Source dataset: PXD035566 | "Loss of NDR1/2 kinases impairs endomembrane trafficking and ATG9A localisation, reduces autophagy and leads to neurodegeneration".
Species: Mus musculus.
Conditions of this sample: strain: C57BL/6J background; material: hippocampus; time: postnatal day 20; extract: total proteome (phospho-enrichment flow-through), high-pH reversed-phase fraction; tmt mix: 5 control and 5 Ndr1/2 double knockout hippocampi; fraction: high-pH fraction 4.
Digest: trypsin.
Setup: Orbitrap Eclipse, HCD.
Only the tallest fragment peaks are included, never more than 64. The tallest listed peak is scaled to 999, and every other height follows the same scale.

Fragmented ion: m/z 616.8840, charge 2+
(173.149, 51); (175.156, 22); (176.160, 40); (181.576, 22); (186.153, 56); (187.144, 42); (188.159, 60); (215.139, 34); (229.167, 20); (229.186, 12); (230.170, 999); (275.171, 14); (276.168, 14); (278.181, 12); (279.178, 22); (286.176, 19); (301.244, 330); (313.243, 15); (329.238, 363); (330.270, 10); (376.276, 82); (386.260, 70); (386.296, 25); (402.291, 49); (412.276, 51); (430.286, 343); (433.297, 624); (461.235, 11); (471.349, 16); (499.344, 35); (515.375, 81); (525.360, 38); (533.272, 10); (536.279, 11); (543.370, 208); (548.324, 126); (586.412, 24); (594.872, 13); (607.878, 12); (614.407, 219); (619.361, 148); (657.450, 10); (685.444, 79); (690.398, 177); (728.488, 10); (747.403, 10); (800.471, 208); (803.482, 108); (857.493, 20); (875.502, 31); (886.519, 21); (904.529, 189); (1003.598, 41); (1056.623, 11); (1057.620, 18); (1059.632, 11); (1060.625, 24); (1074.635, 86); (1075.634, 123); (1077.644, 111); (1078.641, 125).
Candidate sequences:
1. (tmt)-VTLAAN(deam)GK(tmt) (prob. 0.99)
Modifications: a TMT 6/10/11-plex tag on the N-terminus, deamidation on N6 and a TMT 6/10/11-plex tag on K8; Calculated mass: 1231.7542 Da; Error: -0.6 ppm; Bond coverage: 7 of 7; From protein: Excitatory amino acid transporter 2 (Slc1a2, P43006); Residues: 550-557; Organism: Mus musculus
Fragment assignments:
- 187.144: int. TL-CO
- 215.139: int. TL
- 230.170: intact tag
- 286.176: int. TLA
- 301.244: a1
- 329.238: b1
- 376.276: y1
- 402.291: a2
- 412.276: b2-H2O
- 430.286: b2
- 433.297: y2
- 515.375: a3
- 525.360: b3-H2O
- 543.370: b3
- 548.324: y3
- 586.412: a4
- 607.878: p-H2O++
- 614.407: b4
- 619.361: y4
- 657.450: a5
- 685.444: b5
- 690.398: y5
- 800.471: b6
- 803.482: y6
- 857.493: b7
- 886.519: y7-H2O
- 904.529: y7